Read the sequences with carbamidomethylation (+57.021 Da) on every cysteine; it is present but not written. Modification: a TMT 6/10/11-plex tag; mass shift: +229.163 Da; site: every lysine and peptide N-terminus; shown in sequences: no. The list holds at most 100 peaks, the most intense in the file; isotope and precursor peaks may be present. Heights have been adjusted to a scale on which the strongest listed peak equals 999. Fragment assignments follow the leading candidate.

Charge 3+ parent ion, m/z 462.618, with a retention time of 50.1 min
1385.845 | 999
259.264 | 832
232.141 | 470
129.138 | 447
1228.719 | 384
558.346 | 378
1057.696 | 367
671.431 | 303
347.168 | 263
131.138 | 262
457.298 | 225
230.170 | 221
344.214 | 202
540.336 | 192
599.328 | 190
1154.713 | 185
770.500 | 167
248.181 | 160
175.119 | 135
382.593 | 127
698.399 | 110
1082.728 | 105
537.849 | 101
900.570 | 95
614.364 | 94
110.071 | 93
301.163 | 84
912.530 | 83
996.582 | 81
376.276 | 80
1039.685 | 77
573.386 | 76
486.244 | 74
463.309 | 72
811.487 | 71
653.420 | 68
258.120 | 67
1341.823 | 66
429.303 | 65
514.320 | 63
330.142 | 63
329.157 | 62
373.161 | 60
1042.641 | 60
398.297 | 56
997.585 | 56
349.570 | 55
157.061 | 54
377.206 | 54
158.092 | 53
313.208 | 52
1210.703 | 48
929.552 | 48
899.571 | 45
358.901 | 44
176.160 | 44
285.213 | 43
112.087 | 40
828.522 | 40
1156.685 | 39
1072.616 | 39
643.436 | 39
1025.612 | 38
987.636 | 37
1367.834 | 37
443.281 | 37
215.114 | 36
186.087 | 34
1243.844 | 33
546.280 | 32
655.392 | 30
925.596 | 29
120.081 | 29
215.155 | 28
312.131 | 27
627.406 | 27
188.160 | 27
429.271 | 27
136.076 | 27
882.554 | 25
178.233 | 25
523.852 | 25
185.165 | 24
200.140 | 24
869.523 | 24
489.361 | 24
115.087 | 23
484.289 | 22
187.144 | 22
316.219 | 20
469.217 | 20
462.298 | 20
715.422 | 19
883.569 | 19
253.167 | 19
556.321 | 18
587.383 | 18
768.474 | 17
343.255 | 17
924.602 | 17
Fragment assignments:
y(1)+: 175.119
y(2)+: 232.141
y(3)+: 347.168
y(6)+: 715.422
y(8)+: 929.552
y(9)+: 1042.641
b(1)+: 344.214
b(2)+: 457.298
b(3)+: 558.346
b(4)+: 671.431
b(5)+: 770.500
b(7)+: 1039.685
b(8)+: 1154.713
y(1)-NH3+: 158.092
y(2)-NH3+: 215.114
y(3)-H2O+: 329.157
y(3)-NH3+: 330.142
y(4)-NH3+: 486.244
y(5)-NH3+: 599.328
y(6)-NH3+: 698.399
y(7)-NH3+: 811.487
y(8)-NH3+: 912.530
y(9)-NH3+: 1025.612
b(3)-H2O+: 540.336
b(4)-H2O+: 653.420
a(1)+: 316.219
a(2)+: 429.303
a(4)+: 643.436
parent+: 1385.845
internal VIRD: 484.289
R-NH3 immonium: 112.087
whole tag: 230.170
reporter ion: 129.138
reporter ion: 131.138
Possible peptides: {"NITLVIRDGR": "99%"}
Theoretical neutral mass: 1384.8353 Da
Share of listed intensity explained: 56%
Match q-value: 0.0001
From protein: Uncharacterized protein YybI (yybI, P37495)
Protein positions: 67-76
Protein's organism: Bacillus subtilis
Order taken from the database: I6-R7

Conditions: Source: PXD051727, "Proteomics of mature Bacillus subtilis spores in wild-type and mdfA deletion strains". The sample was prepared from Bacillus subtilis PY79. The proteins were cleaved with trypsin. The data come from Orbitrap Fusion.